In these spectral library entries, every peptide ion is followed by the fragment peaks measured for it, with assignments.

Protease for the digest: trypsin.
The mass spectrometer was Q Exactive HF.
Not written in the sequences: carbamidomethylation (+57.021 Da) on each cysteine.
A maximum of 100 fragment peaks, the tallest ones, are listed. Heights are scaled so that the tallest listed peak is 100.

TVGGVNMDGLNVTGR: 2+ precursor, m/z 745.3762
120.081  9.1
129.102  16.4
173.128  100.0 <a2>
175.119  9.8 <y1>
201.123  34.3 <b2>
258.144  11.0 <b3>
261.161  10.9
315.166  12.0 <b4>
333.189  14.8 <y3>
716.406  73.2 <y7>
831.433  79.7 <y8>
962.463  39.5 <y9>
1076.509  91.0 <y10>
1289.625  71.0 <y13>
Confidence in the match: 99%

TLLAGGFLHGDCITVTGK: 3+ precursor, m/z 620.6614
129.102  20.0 <y1-18>
130.086  9.6 <y1-17>
141.102  6.2
142.124  3.2
143.118  12.3
147.113  19.5 <y1>
157.134  3.3
169.098  26.3
171.113  3.8
173.128  5.6 <int. TV-28>
175.118  3.2
187.144  100.0 <a2>
200.140  4.3
201.123  16.1 <int. TV>
204.135  11.5 <y2>
215.104  3.7
215.139  30.3 <b2>
215.574  11.2
260.197  14.1
268.167  5.8
286.140  6.2
305.184  21.1 <y3>
382.209  3.6
399.230  3.6
418.247  3.7
495.292  5.1 <b6-18>
505.301  4.5 <y5>
512.322  18.0
544.265  4.6 <y10^2>
616.369  5.5
623.838  3.6
666.396  23.0
667.389  11.9
671.865  37.4
707.867  4.3
728.402  5.0
731.364  17.5 <y14^2>
737.431  30.1
766.882  22.1 <y15^2>
786.411  6.2
791.444  3.3
808.471  34.2
821.910  5.3
822.408  13.3
859.486  4.5
950.467  15.8 <y9>
1022.559  4.4
1075.554  16.1
1076.578  5.2
1083.539  5.8
1087.523  11.7 <y10>
1088.508  3.9
1342.712  11.1
Confidence in the match: 99%

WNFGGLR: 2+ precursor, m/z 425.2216
86.097  9.1 <immonium L/I>
120.081  7.9 <immonium F>
130.065  20.8
159.092  100.0 <immonium W>
170.060  63.2
175.119  11.5 <y1>
187.087  10.0
214.097  9.0
284.103  36.2 <b2-17>
402.246  54.8 <y4>
408.197  11.4
549.317  42.1 <y5>
646.336  9.0 <y6-17>
663.356  28.0 <y6>
Confidence in the match: 99%

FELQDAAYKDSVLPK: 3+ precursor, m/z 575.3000
120.081  100.0 <immonium F>
127.086  1.9
129.102  18.6 <y1-18>
130.065  2.5
130.086  2.0 <y1-17>
131.081  2.1
131.118  6.3
136.076  7.8 <immonium Y>
147.113  13.0 <y1>
149.022  2.2
155.081  5.4
159.077  9.8 <int. DA-28>
175.119  8.7
183.149  5.4 <int. LP-28>
186.092  11.8
187.071  9.0 <int. DA>
197.128  2.7
204.102  1.6
209.129  1.9
211.144  1.9 <int. LP>
215.139  5.3
215.638  6.1
221.129  1.8
225.123  2.7
226.155  13.8 <y2-18>
242.149  8.4 <int. LQ>
244.092  7.7 <int. QD>
244.166  67.8 <y2>
249.124  56.2 <a2>
258.109  5.4 <int. DAA>
258.142  2.1
277.119  31.7 <b2>
302.135  1.9 <int. DSV>
315.131  2.4 <int. QDA>
327.130  7.8
340.148  2.0
357.174  4.4 <int. LQD>
357.249  5.3 <y3>
386.164  1.9 <int. QDAA>
415.219  2.3 <int. DSVL>
510.672  2.0
511.178  2.6
530.228  1.7
537.267  2.9
537.603  31.9
542.785  2.3
543.316  8.0
546.309  6.3 <y10^2>
546.795  1.9
557.230  1.9
566.219  6.7
566.711  3.2
593.300  14.2
603.821  5.8 <y11^2>
642.838  19.3
658.378  7.0 <y6>
658.846  5.3 <y12-18^2>
659.350  9.0
659.838  2.1
663.321  2.4
667.847  2.9 <y12^2>
668.350  5.6
689.882  3.1
700.342  1.8
706.378  6.4
720.343  5.9
724.391  13.5 <y13^2>
728.865  13.3
729.358  11.5
735.366  2.2
737.374  1.7
748.367  5.7
757.374  71.7
777.411  1.8
779.908  2.6 <y14-18^2>
786.471  6.4 <y7>
788.918  2.4 <y14^2>
805.901  19.0
901.461  2.0
907.480  1.8
920.450  2.7
949.540  5.4 <y8>
950.539  6.0 <y8 13C>
963.471  2.1
1020.566  8.4 <y9>
1091.583  6.9
1092.573  2.0
1204.618  5.2
1206.645  10.8 <y11>
Confidence in the match: 99%

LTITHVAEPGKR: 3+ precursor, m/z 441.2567
110.071  44.7 <immonium H>
129.103  13.4
136.075  13.0
152.107  12.1
175.119  18.3 <y1>
187.145  84.5 <a2>
215.139  21.5 <b2>
216.539  16.9
237.136  16.6 <int. HV>
239.113  16.7 <int. TH>
253.605  11.3
447.251  58.8 <y8^2>
457.287  65.8 <y4>
497.775  43.9 <y9^2>
554.316  19.4 <y10^2>
604.839  42.3 <y11^2>
657.367  100.0 <y6>
756.437  75.8 <y7>
757.431  14.5
Confidence in the match: 99%